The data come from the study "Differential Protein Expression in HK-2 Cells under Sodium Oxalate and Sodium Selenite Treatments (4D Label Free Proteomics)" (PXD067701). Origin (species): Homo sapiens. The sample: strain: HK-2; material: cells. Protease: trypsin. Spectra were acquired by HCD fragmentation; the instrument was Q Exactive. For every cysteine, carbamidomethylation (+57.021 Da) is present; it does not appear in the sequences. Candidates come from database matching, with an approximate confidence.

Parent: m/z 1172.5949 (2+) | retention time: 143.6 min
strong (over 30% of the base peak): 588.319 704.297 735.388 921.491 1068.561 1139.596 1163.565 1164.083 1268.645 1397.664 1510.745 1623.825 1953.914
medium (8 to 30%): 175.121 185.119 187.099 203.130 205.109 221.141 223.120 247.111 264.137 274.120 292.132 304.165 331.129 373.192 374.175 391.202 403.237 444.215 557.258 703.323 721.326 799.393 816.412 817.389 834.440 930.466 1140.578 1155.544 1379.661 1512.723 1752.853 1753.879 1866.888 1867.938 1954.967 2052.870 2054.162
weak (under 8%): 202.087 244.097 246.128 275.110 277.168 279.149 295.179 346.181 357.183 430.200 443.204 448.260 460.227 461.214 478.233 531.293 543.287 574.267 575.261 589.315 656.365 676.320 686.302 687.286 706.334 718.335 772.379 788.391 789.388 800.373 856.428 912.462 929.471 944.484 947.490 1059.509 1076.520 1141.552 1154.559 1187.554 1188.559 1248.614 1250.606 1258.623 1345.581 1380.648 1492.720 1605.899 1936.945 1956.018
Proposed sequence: QYVSNELLEEAFSVFGQVER
ID confidence: 0.99
Mods: none
Formula: C105H158N26O35
Intensity explained: 70%
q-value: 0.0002
Specificity: one end was not made by the enzyme
Order taken from the database: Q1-Y2, N5-E6
Peaks accounted for:
y1	175.121
y2	304.165
y3	403.237
y4	531.293
y5	588.319
y6	735.388
y7	834.440
y8	921.491
y9	1068.561
y10	1139.596
y11	1268.645
y12	1397.664
y13	1510.745
y14	1623.825
b2	292.132
b3	391.202
b4	478.233
b6	721.326
b8	947.490
b9	1076.520
y11-H2O	1250.606
y12-H2O	1379.661
y12-NH3	1380.648
y17-NH3	1936.945
b2-H2O	274.120
b2-NH3	275.110
b3-H2O	373.192
b3-NH3	374.175
b4-H2O	460.227
b4-NH3	461.214
b5-H2O	574.267
b5-NH3	575.261
b6-H2O	703.323
b6-NH3	704.297
b7-H2O	816.412
b7-NH3	817.389
b8-H2O	929.471
b8-NH3	930.466
b9-NH3	1059.509
b10-H2O	1187.554
b10-NH3	1188.559
b11-H2O	1258.623
b13-H2O	1492.720
a2	264.137
precursor-H2O²⁺	1163.565
precursor-NH3²⁺	1164.083
int SN	202.087
int NE	244.097
int SNE	331.129
int NEL	357.183
int VSNE	430.200
int SNEL	444.215